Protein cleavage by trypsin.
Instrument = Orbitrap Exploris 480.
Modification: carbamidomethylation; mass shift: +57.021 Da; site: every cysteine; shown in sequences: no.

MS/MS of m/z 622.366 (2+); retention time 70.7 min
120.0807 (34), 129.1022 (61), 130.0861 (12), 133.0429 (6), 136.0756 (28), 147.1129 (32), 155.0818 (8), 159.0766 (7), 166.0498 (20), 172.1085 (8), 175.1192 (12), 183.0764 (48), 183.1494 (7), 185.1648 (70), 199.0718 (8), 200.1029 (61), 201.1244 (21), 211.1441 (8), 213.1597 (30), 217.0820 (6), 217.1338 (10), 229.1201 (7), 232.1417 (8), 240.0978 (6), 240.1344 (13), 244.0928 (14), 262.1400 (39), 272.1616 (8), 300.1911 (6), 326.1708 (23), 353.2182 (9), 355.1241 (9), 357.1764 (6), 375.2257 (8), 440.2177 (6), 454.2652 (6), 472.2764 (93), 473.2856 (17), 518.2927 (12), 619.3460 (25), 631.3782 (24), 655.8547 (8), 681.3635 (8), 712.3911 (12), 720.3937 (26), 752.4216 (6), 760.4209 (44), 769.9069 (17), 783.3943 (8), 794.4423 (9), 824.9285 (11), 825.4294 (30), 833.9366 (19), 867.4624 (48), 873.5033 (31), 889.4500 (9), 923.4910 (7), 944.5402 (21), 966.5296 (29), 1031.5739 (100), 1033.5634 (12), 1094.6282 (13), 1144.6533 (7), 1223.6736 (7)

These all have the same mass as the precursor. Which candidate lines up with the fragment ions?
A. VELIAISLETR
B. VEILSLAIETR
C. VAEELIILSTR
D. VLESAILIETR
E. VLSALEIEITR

Option E. Ion types: b and y; matched: 4 for A, 4 for B, 2 for C, 6 for D and 10 for E.

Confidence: very high
Identified fragments:
175.12 y1+
185.16 a2+
213.16 b2+
272.16 int LSA
300.19 b3+
353.22 b4-H2O+
518.29 y4+
631.38 y5+
760.42 y6+
873.50 y7+
944.54 y8+
1031.57 y9+
1144.65 y10+